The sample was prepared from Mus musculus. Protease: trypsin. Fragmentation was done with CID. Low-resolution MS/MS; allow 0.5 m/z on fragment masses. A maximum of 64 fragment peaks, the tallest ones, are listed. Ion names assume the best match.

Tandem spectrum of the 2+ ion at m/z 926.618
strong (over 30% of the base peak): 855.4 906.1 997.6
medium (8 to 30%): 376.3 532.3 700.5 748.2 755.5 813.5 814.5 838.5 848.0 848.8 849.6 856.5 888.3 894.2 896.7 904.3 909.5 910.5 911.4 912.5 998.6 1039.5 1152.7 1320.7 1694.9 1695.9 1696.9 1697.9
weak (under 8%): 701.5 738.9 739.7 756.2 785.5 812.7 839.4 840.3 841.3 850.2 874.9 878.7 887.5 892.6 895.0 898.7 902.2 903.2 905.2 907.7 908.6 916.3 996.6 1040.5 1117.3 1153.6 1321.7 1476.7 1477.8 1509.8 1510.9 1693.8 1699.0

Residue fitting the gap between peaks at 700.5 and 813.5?
The match is leucine or isoleucine (L/I): gap 113.0, residue mass 113.1.

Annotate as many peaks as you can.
{"y1 +K(tmt)": 376.3, "y2 +R": 532.3, "y5 +PPE": 855.4, "y7 +IA": 1039.5, "y8 +I": 1152.7, "y9 +K(tmt)": 1509.8, "y9++": 755.5, "b2 +(tmt)-IK(tmt)": 700.5, "b3 +I": 813.5, "b5 +IA": 997.6, "b8 +PPE": 1320.7, "y5-NH3": 838.5, "a3": 785.5, "a4": 898.7, "b4-NH3 or y6-NH3": 909.5, "b2 13C": 701.5, "b3 13C": 814.5, "y5 13C": 856.5, "b5 13C": 998.6, "y7 13C": 1040.5, "y8 13C": 1153.6, "b8 13C": 1321.7, "y9 13C": 1510.9}

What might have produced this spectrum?
  (tmt)-IK(tmt)IIAPPERK(tmt) (prob. 99%)